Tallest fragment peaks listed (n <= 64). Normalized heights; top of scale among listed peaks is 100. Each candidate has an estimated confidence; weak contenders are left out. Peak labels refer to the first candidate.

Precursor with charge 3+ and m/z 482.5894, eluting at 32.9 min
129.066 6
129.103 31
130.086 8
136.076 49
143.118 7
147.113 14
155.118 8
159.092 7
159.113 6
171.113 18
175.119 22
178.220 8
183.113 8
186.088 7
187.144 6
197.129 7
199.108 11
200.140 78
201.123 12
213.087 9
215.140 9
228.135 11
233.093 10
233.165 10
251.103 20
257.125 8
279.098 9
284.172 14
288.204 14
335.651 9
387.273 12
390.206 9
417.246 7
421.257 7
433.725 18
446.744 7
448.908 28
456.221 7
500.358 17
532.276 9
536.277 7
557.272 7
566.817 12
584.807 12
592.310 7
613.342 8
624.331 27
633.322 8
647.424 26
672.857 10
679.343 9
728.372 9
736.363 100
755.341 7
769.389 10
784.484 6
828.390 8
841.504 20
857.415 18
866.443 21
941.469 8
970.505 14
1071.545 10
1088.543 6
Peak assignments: y1 +R 175.119, y2 +L 288.204, y3 +V 387.273, y4 +I 500.358, y5 +F 647.424, y6 +H 784.484, y7 +G 841.504, y7++ 421.257, y9++ +YQ 566.817, y10++ +D 624.331, y11++ +P 672.857, y11+++ 448.908, b2 +TP 199.108, a2 171.113, imm. Y 136.076
Top hit: TPDYQGHFIVLR, very strong, 99%
Monoisotopic mass: 1444.7463 Da
Matched intensity: 30%
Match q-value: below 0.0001
Source protein: Protein GUCD1 (GUCD1, Q96NT3)
Position in protein: 180-191
Taxon: Homo sapiens
Measured neutral mass: 1444.746 Da
Residues whose order the peaks leave open: Y4-Q5

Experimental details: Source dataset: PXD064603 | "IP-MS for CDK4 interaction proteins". Organism(s): Homo sapiens. The sample: strain: HEK-293T; material: cells; genotype: Flag empty vector; treatment: anti-Flag immunoprecipitation; time: 48 h after transfection; extract: Flag M2-agarose pull-down, SDS-PAGE. Digestion of the proteins employed trypsin. Instrument and fragmentation method: Orbitrap Fusion Lumos, HCD.